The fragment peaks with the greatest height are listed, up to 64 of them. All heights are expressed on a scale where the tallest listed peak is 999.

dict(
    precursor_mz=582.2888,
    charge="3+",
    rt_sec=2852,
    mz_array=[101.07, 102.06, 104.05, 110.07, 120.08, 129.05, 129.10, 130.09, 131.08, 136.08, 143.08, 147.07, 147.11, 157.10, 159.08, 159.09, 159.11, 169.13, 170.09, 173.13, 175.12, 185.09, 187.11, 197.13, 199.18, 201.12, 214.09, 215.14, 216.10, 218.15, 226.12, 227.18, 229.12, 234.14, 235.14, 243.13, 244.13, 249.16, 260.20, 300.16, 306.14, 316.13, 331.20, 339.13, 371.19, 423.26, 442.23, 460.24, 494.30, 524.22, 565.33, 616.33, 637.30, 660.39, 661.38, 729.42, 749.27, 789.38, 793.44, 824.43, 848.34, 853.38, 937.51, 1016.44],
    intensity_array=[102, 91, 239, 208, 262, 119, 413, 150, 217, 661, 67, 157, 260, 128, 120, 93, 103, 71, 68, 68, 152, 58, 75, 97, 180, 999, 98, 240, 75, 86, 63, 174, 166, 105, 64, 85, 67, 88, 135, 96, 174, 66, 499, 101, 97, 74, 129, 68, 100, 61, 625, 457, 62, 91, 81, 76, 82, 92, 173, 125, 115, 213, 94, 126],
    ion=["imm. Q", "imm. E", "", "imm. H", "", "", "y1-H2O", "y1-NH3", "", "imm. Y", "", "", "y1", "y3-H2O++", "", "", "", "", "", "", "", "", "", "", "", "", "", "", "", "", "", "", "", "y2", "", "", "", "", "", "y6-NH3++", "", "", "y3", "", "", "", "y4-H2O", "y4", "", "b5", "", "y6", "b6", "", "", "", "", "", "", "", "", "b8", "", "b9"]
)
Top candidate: SGQNHLTDYIGVEPSK
Conf.: 99%
Formula: C75H117N21O27
Calculated monoisotopic mass: 1743.8428 Da
Precursor error: +1.0 ppm
Bonds covered: 9 of 15
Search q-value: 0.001
Protein match: Pou domain motif 3, isoform F (pdm3, A0A0B4JD55)
Organism: Drosophila melanogaster
Observed mass: 1743.845 Da
Order taken from the database: S1-H5, T7-D8, G11-V12

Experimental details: Organism: Drosophila melanogaster. Protease for the digest: trypsin. Instrument = Q Exactive; fragmentation = HCD.